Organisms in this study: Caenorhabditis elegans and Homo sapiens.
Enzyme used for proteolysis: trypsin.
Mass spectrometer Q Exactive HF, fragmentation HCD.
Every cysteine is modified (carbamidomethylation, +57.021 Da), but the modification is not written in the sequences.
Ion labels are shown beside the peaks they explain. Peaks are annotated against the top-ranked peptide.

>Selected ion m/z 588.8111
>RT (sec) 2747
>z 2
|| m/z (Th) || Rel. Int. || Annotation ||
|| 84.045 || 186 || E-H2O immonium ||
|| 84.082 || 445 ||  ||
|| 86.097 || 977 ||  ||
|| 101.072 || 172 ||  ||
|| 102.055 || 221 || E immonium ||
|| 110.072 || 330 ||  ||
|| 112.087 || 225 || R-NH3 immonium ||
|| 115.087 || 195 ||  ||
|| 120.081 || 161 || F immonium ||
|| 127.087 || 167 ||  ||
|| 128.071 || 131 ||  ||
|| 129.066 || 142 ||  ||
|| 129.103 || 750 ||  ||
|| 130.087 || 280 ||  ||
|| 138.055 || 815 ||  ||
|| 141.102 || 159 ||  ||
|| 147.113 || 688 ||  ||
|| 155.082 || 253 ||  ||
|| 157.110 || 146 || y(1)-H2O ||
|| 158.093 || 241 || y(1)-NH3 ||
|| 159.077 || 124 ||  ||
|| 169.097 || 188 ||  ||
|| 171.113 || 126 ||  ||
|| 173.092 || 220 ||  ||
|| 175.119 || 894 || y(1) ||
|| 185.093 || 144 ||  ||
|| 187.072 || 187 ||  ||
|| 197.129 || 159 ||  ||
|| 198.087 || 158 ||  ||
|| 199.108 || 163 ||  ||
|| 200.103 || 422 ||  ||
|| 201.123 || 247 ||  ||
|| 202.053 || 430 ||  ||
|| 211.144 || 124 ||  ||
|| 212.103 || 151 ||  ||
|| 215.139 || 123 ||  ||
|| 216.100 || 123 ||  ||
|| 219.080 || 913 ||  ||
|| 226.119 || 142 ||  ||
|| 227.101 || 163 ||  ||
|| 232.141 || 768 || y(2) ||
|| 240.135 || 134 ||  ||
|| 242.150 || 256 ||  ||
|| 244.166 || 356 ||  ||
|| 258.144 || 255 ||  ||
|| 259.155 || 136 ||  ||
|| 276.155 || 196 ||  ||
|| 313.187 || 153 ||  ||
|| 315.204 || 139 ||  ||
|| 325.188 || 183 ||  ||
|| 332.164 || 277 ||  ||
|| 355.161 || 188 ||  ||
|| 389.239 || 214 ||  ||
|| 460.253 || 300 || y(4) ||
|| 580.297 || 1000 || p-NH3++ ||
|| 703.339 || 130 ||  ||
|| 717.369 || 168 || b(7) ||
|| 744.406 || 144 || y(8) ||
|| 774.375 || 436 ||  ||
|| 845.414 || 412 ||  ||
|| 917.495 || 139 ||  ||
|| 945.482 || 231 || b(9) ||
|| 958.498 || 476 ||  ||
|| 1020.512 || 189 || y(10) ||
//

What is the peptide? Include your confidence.
RFEGVAGVEGR
Assignment confidence: confident, 99%

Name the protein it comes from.
Nematode cuticle collagen N-terminal domain-containing protein (col-101, O45105, Caenorhabditis elegans), residues 85 to 95.